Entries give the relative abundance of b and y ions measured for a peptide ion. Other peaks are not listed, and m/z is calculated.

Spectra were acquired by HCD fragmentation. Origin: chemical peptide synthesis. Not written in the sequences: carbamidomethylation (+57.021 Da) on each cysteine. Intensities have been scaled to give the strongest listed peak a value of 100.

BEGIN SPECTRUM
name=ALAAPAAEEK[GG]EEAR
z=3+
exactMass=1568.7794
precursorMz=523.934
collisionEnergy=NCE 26
m/e	Height	Annotation
175.119	1.0	y1
185.128	18.0	b2
246.156	3.0	y2
256.166	11.0	b3
327.203	3.0	b4
375.199	2.0	y3
504.241	3.0	y4
538.254	2.0	y8 2+
573.773	2.0	y9 2+
622.299	100.0	y10 2+
657.818	18.0	y11 2+
693.336	30.0	y12 2+
746.379	3.0	y5
749.878	1.0	y13 2+
875.422	3.0	y6
1004.464	5.0	y7
1075.501	6.0	y8
1146.539	2.0	y9
1243.591	2.0	y10
END SPECTRUM

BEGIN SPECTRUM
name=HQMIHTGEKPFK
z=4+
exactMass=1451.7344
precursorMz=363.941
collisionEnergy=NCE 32
m/e	Height	Annotation
147.113	87.0	y1
196.121	52.0	y3 2+
266.125	84.0	b2
294.181	100.0	y2
315.171	6.0	y8 3+
324.158	37.0	b5 2+
353.200	6.0	y6 2+
374.682	19.0	b6 2+
387.194	3.0	b10 3+
391.234	87.0	y3
397.165	59.0	b3
403.192	14.0	b7 2+
436.217	3.0	b11 3+
467.714	14.0	b8 2+
472.253	9.0	y8 2+
510.249	69.0	b4
519.329	7.0	y4
531.761	3.0	b9 2+
647.308	7.0	b5
705.393	10.0	y6
806.441	7.0	y7
END SPECTRUM

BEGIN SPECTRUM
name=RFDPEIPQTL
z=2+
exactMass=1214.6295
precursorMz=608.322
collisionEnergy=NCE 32
m/e	Height	Annotation
132.102	7.0	y1
233.150	22.0	y2
361.208	1.0	y3
379.695	3.0	b6 2+
419.204	1.0	b3
428.222	1.0	b7 2+
458.261	12.0	y4
492.251	2.0	b8 2+
542.775	4.0	b9 2+
758.383	100.0	b6
855.436	3.0	b7
983.495	25.0	b8
1084.542	2.0	b9
END SPECTRUM

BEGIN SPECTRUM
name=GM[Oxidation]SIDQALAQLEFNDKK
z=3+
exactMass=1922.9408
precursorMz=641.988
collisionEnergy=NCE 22
m/e	Height	Annotation
205.064	23.0	b2
275.208	3.0	y2
292.096	8.0	b3
405.180	2.0	b4
546.788	2.0	y9 2+
603.330	3.0	y10 2+
638.848	5.0	y11 2+
702.878	7.0	y12 2+
760.391	37.0	y13 2+
780.389	2.0	y6
816.933	20.0	y14 2+
860.449	100.0	y15 2+
893.473	2.0	y7
1021.531	1.0	y8
1092.568	2.0	y9
END SPECTRUM